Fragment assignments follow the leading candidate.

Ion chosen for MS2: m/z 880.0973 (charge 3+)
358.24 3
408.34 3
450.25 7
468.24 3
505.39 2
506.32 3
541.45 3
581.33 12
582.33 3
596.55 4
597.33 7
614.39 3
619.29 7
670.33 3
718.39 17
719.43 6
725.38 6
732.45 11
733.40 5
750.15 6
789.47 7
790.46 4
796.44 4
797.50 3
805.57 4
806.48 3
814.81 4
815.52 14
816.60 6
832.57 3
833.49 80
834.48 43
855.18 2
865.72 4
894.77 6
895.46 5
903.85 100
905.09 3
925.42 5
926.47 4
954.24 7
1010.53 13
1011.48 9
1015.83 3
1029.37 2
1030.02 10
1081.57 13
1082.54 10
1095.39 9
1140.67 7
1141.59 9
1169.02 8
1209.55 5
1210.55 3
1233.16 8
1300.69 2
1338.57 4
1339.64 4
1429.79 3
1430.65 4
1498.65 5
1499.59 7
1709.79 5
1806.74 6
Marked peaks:
y3	450.25
y4	581.33
y5	718.39
y8	1081.57
y8 2+	541.45
y9	1209.55
y10	1338.57
y11	1498.65
y13 2+	855.18
y14 2+	903.85
y15 2+	954.24
b1	358.24
b2	505.39
b3	619.29
b4	732.45
b5	833.49
b8	1140.67
b9	1300.69
b10	1429.79
b16 2+	1095.39
b5-H2O	815.52
y4 isotope	582.33
y5 isotope	719.43
b4 isotope	733.40
b5-H2O isotope	816.60
b5 isotope	834.48
y8 isotope	1082.54
y9 isotope	1210.55
y10 isotope	1339.64
Likeliest peptide: (tmt)-QFNLTPPIC(cam)EQAEYHMFQR (near certain)
Elemental formula: C115[13C]4H177N30[15N]O33S2
Monoisotopic mass: 2637.2671 Da
Bond coverage: 13 of 18
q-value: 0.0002
Protein: Voltage-gated potassium channel subunit beta-2 (KCNAB2, Q13303)
Residues: 204-222
Observed mass: 2637.270 Da
Order not fixed by the main ion series: P7-I8, A12-Y14, F17-R19

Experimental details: The sample was prepared from Homo sapiens. Sample conditions: run type: fraction series; strain: Jurkat; material: cells; health: T-cell acute lymphoblastic leukemia cell line; time: 4 hours; tmt channels: vehicle (DMSO) x3, ALV1 1 µM, ALV2 1 µM; fraction: 7. The proteins underwent trypsin digestion. Acquisition details: instrument Orbitrap Fusion Lumos, fragmentation CID. Low-resolution MS/MS; allow 0.5 m/z on fragment masses.